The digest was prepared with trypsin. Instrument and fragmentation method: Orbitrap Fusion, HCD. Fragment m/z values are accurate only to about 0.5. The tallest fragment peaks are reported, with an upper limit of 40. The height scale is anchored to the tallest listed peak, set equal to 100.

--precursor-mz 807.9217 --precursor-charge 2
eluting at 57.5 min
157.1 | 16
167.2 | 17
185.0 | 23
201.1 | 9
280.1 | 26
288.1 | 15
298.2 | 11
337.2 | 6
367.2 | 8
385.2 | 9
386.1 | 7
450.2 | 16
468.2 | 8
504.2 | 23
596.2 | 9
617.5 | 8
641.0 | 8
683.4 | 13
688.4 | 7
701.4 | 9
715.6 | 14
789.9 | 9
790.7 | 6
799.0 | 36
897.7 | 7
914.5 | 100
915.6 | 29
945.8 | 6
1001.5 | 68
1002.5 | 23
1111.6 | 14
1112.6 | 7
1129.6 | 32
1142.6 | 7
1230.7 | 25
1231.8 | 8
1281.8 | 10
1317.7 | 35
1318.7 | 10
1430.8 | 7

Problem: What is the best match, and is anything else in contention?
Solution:
- PSLSTQSPEALSELR (secure, 99%)

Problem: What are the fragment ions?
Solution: y2 = 288.1, y4 = 504.2, y5 = 617.5, y6 = 688.4, y8 = 914.5, y9 = 1001.5, y10 = 1129.6, y11 = 1230.7, y12 = 1317.7, y13 = 1430.8, b2 = 185.0, b3 = 298.2, b4 = 385.2, b7 = 701.4, b11 = 1111.6, b2-H2O = 167.2, b3-H2O = 280.1, b4-H2O = 367.2, b5-H2O = 468.2, b6-H2O = 596.2, b7-H2O = 683.4, a2 or y1-H2O = 157.1, p-H2O++ = 799.0, y8 M+1 = 915.6, y9 M+1 = 1002.5, y11 M+1 = 1231.8, y12 M+1 = 1318.7

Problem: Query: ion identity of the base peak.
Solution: At m/z 914.5 the ion is y8, which denotes the last 8 residues (PEALSELR), charge 1+.

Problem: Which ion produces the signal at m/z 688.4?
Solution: The ion at m/z 688.4 is y6, corresponding to the last 6 residues (ALSELR), charge 1+.

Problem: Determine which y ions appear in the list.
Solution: y2, y4, y5, y6, y8, y9, y10, y11, y12 and y13.